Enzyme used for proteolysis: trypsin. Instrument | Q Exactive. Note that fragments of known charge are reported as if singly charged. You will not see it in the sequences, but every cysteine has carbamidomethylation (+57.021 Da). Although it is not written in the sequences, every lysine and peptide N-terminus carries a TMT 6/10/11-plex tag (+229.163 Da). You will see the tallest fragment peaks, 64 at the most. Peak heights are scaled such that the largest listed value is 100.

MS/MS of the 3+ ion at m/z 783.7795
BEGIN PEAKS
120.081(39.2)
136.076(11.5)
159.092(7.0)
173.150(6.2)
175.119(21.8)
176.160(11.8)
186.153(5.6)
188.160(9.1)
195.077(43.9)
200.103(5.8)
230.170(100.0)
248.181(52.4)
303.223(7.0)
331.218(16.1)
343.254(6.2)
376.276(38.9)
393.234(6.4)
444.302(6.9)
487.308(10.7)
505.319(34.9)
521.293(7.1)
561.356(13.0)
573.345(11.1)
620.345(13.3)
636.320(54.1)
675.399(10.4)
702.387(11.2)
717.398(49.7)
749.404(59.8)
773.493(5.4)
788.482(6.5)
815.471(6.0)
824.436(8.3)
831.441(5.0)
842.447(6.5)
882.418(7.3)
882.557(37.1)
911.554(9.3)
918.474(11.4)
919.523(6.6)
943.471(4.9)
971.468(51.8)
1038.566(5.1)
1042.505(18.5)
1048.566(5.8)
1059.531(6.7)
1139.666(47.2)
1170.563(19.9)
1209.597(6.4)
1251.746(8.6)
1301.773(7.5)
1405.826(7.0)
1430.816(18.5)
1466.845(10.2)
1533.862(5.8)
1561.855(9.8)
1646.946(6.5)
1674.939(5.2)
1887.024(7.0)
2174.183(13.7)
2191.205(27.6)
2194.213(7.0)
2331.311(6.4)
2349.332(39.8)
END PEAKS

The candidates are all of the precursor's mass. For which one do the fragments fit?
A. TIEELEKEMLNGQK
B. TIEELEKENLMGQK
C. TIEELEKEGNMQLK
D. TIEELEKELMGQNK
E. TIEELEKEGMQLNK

TIEELEKEMLNGQK, listed as A. Compare the matched b and y ions: 16 for A, 12 for B, 11 for C, 13 for D and 11 for E.

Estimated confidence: 99%
Annotation:
- intact tag, 230.170
- a1+, 303.223
- b1+, 331.218
- y1+, 376.276
- b2+, 444.302
- y2-NH3+, 487.308
- y3+, 561.356
- b3+, 573.345
- y4+, 675.399
- b4+, 702.387
- y5+, 788.482
- b5+, 815.471
- y6+, 919.523
- y7+, 1048.566
- b7+, 1301.773
- y8+, 1405.826
- b8+, 1430.816
- a9+, 1533.862
- b9+, 1561.855
- a10+, 1646.946
- b10+, 1674.939
- precursor+, 2349.332